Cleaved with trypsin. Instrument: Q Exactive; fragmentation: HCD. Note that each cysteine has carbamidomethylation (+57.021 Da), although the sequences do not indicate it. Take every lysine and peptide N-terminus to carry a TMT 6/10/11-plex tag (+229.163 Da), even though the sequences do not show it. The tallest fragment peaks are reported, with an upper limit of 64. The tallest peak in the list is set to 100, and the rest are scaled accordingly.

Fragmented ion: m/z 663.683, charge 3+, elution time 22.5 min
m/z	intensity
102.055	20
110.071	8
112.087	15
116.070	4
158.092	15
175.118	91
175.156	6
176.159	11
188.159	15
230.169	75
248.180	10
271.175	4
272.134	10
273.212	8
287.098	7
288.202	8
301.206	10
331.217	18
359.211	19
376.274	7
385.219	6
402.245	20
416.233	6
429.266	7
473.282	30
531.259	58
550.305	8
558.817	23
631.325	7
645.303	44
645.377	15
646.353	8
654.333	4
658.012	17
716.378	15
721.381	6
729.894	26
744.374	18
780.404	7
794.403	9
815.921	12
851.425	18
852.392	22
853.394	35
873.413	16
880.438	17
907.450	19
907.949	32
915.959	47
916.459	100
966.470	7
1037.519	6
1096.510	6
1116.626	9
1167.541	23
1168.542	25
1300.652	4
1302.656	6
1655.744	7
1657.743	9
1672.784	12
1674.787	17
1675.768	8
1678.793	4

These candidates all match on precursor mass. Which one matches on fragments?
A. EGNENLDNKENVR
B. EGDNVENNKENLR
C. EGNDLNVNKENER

Answer: B (EGDNVENNKENLR). Looking at matched b and y ions, we get 4 for A, 14 for B and 5 for C.

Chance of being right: 0.99
Interpreted peaks:
175.118: y1
288.202: y2
402.245: y3
1116.626: y7
558.817: y7^2
815.921: y12^2
359.211: b1
416.233: b2
531.259: b3
645.303: b4
744.374: b5
873.413: b6
794.403: b10^2
851.425: b11^2
158.092: y1-NH3
271.175: y2-NH3
385.219: y3-NH3
550.305: y7-NH3^2
331.217: a1
716.378: a5
658.012: p-NH3^3
287.098: internal GDN
102.055: imm E
112.087: imm R-NH3
230.169: cleaved tag